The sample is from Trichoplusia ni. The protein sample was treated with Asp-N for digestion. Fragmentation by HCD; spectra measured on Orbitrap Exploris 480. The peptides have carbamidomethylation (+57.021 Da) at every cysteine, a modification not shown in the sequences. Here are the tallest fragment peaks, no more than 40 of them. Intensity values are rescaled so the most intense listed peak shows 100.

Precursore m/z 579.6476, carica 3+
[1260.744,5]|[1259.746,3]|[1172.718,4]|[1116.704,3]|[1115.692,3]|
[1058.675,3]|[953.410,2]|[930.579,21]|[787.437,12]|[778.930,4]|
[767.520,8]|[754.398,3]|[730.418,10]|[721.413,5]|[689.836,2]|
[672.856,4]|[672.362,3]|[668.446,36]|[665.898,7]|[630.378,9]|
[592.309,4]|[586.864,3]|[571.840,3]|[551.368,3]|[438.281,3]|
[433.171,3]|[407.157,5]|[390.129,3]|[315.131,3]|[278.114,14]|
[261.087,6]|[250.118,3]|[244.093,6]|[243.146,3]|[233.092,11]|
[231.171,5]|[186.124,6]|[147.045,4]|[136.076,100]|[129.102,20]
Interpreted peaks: [(231.171, "y2"), (668.446, "y6"), (767.520, "y7"), (930.579, "y8"), (1058.675, "y9"), (1115.692, "y10"), (1172.718, "y11"), (586.864, "y11(2+)"), (1259.746, "y12"), (630.378, "y12(2+)"), (665.898, "y13(2+)"), (730.418, "y14(2+)"), (787.437, "y15(2+)"), (278.114, "b2"), (407.157, "b3"), (721.413, "y14-H2O(2+)"), (778.930, "y15-NH3(2+)"), (261.087, "b2-NH3"), (390.129, "b3-NH3"), (953.410, "b9-NH3"), (250.118, "a2"), (186.124, "internal GK"), (243.146, "internal GGK"), (244.093, "internal NE"), (315.131, "internal NEA"), (438.281, "internal PRAI"), (551.368, "internal PRAIL"), (136.076, "imm. Y"), (1116.704, "y10 isotope"), (1260.744, "y12 isotope")]
Sequences that fit:
1. YNEASGGKYVPRAILV - almost certain, 99%
Theoretical neutral mass: 1735.9257 Da; Mass error: -2.7 ppm; Intensity explained: 84%; Bond coverage: 11 of 15; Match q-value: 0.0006